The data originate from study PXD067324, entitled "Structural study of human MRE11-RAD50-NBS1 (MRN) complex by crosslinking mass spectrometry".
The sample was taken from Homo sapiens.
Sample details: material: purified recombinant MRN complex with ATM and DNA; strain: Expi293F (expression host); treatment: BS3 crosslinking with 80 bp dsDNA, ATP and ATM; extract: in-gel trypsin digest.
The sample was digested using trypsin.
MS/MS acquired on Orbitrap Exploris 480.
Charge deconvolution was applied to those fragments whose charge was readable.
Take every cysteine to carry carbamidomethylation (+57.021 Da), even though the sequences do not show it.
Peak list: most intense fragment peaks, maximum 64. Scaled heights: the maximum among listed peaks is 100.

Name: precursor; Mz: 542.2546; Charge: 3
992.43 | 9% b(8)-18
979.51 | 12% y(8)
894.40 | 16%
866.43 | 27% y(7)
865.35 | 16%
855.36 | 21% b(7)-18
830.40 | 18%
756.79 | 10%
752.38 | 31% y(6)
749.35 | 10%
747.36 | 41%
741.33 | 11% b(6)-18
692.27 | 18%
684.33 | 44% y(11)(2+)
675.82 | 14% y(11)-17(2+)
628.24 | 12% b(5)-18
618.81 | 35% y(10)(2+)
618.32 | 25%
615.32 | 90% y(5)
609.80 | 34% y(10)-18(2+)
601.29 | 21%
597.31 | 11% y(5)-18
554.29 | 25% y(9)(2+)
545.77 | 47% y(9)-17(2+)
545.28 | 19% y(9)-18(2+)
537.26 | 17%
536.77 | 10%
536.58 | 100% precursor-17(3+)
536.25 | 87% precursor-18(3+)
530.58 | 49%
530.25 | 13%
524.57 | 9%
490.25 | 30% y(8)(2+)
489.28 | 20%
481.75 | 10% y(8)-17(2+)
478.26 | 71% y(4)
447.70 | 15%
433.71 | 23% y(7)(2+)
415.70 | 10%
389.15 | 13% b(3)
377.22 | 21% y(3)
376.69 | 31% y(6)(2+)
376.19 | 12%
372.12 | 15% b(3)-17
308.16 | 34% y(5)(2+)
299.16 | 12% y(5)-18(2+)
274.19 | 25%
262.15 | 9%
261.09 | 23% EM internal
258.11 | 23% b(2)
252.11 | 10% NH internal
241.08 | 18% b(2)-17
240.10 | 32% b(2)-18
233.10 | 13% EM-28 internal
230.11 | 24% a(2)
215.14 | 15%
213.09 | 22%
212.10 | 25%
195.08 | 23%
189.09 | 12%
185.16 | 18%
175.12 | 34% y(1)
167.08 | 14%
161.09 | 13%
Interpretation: QEMEQLNHHTTTR - almost certain, 99%
Modifications: none | Theoretical neutral mass: 1623.7424 Da | Precursor error: -0.2 ppm | Matched intensity: 68% | Source protein: DNA repair protein RAD50 (RAD50, Q92878) | Protein's organism: Homo sapiens | Termini: one end was not made by the enzyme | Stretches of unproven order: Q1-E2